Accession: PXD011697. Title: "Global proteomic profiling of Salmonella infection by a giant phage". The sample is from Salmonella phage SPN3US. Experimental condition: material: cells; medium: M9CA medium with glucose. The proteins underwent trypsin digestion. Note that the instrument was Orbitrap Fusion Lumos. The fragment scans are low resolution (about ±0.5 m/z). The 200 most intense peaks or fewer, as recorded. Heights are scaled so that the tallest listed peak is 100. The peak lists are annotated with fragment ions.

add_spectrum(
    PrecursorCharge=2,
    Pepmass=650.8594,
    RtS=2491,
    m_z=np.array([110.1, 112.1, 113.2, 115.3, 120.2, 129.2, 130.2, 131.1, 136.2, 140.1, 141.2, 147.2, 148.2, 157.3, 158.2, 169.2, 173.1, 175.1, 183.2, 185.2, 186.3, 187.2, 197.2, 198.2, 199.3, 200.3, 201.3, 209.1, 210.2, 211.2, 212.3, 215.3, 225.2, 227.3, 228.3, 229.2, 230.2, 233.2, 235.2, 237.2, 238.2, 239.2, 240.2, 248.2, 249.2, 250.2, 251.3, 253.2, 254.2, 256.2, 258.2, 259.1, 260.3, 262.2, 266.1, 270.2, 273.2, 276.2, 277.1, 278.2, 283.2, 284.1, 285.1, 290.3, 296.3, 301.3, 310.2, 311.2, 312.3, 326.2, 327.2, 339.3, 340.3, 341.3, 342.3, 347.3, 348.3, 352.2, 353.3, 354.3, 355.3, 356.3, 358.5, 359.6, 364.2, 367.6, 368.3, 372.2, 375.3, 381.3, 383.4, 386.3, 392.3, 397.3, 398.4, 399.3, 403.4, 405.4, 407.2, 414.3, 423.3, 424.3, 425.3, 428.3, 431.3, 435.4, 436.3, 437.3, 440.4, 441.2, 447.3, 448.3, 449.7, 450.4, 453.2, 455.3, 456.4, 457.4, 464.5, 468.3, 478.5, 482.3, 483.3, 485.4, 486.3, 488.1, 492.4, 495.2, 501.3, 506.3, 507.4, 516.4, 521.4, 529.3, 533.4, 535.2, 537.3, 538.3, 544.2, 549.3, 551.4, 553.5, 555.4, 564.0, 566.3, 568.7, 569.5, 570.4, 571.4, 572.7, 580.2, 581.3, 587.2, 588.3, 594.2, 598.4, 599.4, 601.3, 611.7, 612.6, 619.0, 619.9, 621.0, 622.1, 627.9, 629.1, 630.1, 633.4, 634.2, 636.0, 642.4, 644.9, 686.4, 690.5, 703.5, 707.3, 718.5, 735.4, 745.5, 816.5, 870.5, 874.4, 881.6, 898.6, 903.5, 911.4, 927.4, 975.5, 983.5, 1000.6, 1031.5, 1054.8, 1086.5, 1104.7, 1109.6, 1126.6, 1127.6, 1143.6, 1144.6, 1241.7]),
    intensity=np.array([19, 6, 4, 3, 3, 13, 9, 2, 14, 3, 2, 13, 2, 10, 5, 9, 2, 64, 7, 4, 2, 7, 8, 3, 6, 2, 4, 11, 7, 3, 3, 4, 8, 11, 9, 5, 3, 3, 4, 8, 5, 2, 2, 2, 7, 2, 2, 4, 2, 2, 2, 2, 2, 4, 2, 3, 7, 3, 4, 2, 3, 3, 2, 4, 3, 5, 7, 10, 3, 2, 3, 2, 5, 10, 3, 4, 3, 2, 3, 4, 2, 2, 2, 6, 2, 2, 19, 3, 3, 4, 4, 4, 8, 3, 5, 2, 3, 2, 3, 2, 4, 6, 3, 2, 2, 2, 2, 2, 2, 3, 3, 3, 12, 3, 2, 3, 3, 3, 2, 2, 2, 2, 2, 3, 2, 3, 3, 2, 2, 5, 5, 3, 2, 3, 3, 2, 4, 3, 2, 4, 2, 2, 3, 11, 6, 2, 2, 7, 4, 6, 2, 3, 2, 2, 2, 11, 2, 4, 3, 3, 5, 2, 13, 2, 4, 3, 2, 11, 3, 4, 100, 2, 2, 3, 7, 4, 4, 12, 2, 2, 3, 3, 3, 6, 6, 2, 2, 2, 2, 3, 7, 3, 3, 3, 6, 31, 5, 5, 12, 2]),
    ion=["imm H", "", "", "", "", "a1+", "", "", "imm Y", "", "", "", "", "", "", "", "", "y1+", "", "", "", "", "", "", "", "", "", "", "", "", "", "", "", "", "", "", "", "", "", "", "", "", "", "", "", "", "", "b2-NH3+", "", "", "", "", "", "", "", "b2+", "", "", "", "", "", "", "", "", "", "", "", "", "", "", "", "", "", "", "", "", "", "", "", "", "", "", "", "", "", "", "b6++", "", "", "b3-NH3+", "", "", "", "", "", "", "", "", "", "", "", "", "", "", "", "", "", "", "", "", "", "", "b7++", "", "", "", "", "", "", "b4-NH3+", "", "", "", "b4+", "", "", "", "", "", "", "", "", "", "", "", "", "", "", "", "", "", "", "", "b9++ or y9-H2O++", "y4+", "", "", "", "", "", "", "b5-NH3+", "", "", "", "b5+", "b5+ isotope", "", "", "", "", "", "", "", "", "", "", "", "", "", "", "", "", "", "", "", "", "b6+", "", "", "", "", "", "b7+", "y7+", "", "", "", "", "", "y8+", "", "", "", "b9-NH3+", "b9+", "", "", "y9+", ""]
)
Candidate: RIQSIHYLDR (prob. 0.99)
PTMs: none | Formula: C57H93N19O16 | Monoisotopic mass: 1299.7048 Da | Precursor mass error: -0.4 ppm | Bond coverage: 8 of 9 | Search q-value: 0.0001 | Observed mass: 1299.704 Da | Order taken from the database: L8-D9